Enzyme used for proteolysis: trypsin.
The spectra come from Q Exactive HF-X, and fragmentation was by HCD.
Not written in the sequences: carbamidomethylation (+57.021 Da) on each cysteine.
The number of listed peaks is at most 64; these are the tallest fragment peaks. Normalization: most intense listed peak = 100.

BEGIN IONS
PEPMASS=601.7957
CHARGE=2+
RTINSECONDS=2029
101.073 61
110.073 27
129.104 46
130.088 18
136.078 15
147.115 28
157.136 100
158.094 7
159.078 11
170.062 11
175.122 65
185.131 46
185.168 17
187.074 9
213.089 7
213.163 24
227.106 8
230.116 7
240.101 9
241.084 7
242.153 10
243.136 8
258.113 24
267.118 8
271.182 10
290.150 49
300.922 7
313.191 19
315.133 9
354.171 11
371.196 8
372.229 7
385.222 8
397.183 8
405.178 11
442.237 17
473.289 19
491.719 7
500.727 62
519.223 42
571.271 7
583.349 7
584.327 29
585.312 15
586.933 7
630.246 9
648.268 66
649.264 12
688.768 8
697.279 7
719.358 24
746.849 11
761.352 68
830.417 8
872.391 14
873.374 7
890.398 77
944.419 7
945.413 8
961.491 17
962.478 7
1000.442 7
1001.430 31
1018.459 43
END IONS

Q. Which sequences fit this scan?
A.
#1 ALQELENDDR	firm

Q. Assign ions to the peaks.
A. 101.073 immonium Q, 157.136 a2, 158.094 y1-NH3, 175.122 y1, 185.131 b2, 230.116 int QE-CO, 240.101 int QE-H2O, 242.153 int LQ, 243.136 int EL, 258.113 int QE, 290.150 y2, 313.191 b3, 371.196 int LQE, 405.178 y3, 442.237 b4, 500.727 y8-H2O++, 519.223 y4, 648.268 y5, 761.352 y6, 872.391 y7-H2O, 873.374 y7-NH3, 890.398 y7, 1000.442 y8-H2O, 1001.430 y8-NH3, 1018.459 y8

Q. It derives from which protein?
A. Uncharacterized protein (BTBSAS_220037, A0A2X0Q8M0, Brochothrix thermosphacta), residues 19 to 28; number of other genes with the same peptide: 1.

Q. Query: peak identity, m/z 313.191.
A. The signal at m/z 313.191 corresponds to b3, namely the first 3 residues (ALQ), charge 1+.